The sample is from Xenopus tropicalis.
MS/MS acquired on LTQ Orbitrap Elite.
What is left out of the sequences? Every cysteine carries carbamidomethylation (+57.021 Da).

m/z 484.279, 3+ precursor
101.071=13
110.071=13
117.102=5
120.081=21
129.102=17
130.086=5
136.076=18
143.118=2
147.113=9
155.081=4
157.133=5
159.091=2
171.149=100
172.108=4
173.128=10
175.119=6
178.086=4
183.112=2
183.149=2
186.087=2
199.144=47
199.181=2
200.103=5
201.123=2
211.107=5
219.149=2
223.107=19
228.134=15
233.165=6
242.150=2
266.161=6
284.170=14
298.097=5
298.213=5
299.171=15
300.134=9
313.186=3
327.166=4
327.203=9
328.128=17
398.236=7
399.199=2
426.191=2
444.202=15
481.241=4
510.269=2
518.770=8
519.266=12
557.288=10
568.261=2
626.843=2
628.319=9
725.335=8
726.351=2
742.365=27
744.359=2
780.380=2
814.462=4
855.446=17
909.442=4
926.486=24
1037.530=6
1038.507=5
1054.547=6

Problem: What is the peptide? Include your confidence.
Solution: VVVVQAINALCHK (confidence 0.99)

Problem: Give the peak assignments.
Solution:
171.149  a_2
199.144  b_2
742.365  y_6
926.486  y_8
129.102  y_1-H2O
855.446  y_7
299.171  internal-VQA
444.202  y_3
228.134  internal-VQ
284.170  y_2
110.071  imm(H)
101.071  imm(Q)
519.266  y_9-NH3^2+
557.288  y_4
327.203  internal-VVQ
628.319  y_5
147.113  y_1
725.335  y_6-NH3
398.236  internal-VVQA
1037.530  y_9-NH3
1054.547  y_9
266.161  y_2-H2O
130.086  y_1-NH3
298.213  b_3
298.097  internal-CH
200.103  internal-QA
172.108  internal-QA-CO
313.186  internal-QAI
426.191  y_3-H2O
726.351  y_6-NH3 M+1
626.843  y_11^2+
186.087  internal-NA

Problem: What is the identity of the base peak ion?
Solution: What appears at m/z 171.149 is a_2, namely the first 2 residues (VV), charge 1+, minus CO.